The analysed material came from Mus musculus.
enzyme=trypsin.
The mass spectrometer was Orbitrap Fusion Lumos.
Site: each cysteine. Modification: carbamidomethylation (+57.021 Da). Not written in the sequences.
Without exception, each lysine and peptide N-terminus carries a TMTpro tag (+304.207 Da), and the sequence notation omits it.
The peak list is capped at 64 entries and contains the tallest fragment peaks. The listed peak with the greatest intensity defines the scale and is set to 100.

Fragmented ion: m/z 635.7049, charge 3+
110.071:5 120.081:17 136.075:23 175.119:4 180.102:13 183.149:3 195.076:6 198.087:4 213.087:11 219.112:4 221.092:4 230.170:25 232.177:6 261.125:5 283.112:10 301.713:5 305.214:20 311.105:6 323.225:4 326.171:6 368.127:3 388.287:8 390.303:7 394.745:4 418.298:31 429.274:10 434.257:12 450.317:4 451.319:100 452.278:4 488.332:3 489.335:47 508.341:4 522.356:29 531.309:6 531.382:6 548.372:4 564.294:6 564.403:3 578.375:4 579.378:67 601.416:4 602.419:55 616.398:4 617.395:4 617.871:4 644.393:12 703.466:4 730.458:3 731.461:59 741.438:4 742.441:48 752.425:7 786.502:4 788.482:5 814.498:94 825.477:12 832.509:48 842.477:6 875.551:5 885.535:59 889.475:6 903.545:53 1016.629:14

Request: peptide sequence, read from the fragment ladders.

Given a precursor m/z of 635.7049 and a charge of 3+, the neutral mass equals 1904.093 Da.

Reading from the C-terminal end, the y series starts at water plus a proton (19.018):
y1 451.319: +432.301 = K(+304.21)
y2 522.356: +71.037 = A
y3 579.378: +57.022 = G
y4 742.441: +163.063 = Y
y5 889.475: +147.034 = M(+15.99)
The last y ion falls 1015.63 short of MH+, which corresponds to an unassigned stretch

b ladder from the N-terminus, baseline proton = 1.007:
b1 418.298: +417.291 = L/I with the terminal +304.21
b2 489.335: +71.037 = A
b3 602.419: +113.084 = L/I
b4 731.461: +129.042 = E
b5 832.509: +101.048 = T
b6 903.545: +71.036 = A
b7 1016.629: +113.084 = L/I

For the matched peptide, LALETALM[+15.9949]YGAK, the calculated mass is 1904.094 Da. The masses do not tell L from I, so that choice is not read from the ladders.

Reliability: 99%
Ion assignments:
ion	m/z
y1	451.32
y2	522.36
y3	579.38
y4	742.44
y5	889.48
b1	418.30
b2	489.34
b3	602.42
b4	731.46
b5	832.51
b6	903.55
b7	1016.63
y5-CH4SO	825.48
b5-H2O	814.50
b6-H2O	885.54
a1	390.30
a4	703.47
a6	875.55
int(YG)	221.09
int(LM[+15.9949])	261.13
int(M[+15.9949]Y-CO)	283.11
int(M[+15.9949]Y)	311.11
int(M[+15.9949]YG)	368.13
Imm-Y	136.08
intact tag	305.21